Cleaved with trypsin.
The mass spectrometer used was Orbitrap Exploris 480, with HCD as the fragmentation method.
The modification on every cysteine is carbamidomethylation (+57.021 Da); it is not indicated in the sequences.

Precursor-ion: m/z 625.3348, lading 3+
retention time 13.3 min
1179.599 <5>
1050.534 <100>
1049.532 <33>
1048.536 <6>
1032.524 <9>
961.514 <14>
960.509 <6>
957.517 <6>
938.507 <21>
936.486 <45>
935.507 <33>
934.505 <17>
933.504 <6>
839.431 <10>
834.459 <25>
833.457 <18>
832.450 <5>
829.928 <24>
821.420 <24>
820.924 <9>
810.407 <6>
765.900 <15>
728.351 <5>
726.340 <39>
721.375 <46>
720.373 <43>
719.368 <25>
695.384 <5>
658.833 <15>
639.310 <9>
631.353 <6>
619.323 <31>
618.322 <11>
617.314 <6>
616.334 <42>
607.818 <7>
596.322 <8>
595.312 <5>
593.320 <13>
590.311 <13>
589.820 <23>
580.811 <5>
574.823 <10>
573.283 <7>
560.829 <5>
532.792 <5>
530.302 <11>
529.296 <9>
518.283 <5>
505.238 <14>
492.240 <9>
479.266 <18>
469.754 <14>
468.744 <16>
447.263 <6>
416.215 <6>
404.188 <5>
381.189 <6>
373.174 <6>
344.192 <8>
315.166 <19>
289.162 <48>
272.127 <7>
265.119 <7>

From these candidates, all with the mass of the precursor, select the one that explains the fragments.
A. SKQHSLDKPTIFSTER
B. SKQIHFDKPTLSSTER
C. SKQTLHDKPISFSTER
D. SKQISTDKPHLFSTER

Final answer: C, SKQTLHDKPISFSTER. b and y ion matches: 5 for A, 4 for B, 19 for C and 5 for D.

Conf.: 90%
Peak assignments:
m/z 344.19: b3
m/z 381.19: HDK internal
m/z 468.74: y8(2+)
m/z 469.75: b8(2+)
m/z 492.24: y4
m/z 518.28: b9(2+)
m/z 532.79: y9(2+)
m/z 574.82: b10(2+)
m/z 590.31: y10(2+)
m/z 596.32: y15(3+)
m/z 619.32: precursor-H2O(3+)
m/z 639.31: y5
m/z 658.83: y11(2+)
m/z 695.38: b6
m/z 726.34: y6
m/z 765.90: y13(2+)
m/z 810.41: b7
m/z 820.92: y14-H2O(2+)
m/z 821.42: y7-H2O
m/z 829.93: y14(2+)
m/z 839.43: y7
m/z 936.49: y8
m/z 938.51: b8
m/z 1179.60: y10
Probably mixed in: AKDTLTITDNR [z=2] - y2 289.16, b3 315.17, y3 404.19, b4 416.22, y4 505.24, b5 529.30, y5 618.32, y6 719.37, y7 832.45, y8 933.50